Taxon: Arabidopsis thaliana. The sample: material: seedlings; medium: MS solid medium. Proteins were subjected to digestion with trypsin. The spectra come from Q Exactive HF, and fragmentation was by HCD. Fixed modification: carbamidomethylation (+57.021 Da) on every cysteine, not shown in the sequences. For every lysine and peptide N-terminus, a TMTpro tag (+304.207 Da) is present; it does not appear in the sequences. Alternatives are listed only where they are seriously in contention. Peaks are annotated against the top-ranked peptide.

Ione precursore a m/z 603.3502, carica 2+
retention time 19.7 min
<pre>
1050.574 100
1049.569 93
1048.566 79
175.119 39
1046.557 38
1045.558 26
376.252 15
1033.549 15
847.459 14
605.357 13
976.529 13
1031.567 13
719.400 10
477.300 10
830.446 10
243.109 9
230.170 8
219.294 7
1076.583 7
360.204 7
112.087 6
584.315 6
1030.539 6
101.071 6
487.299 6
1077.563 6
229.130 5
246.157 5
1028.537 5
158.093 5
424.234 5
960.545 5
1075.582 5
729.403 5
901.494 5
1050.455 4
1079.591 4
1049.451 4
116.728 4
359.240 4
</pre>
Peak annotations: 175.12 y1, 246.16 y2, 359.24 y3, 487.30 y4, 729.40 y6, 830.45 y7, 376.25 b1, 477.30 b2, 605.36 b3, 719.40 b4, 847.46 b5, 960.55 b6, 158.09 y1-NH3, 229.13 y2-NH3, 584.32 y5-NH3, 101.07 immonium Q, 112.09 immonium R-NH3
Matches:
* ATQNQLAR: firm
Modifications: only the fixed ones | Formula: C44[13C]7H89N15[15N]2O16 | Mass error: +0.8 ppm | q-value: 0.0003 | Species: Arabidopsis thaliana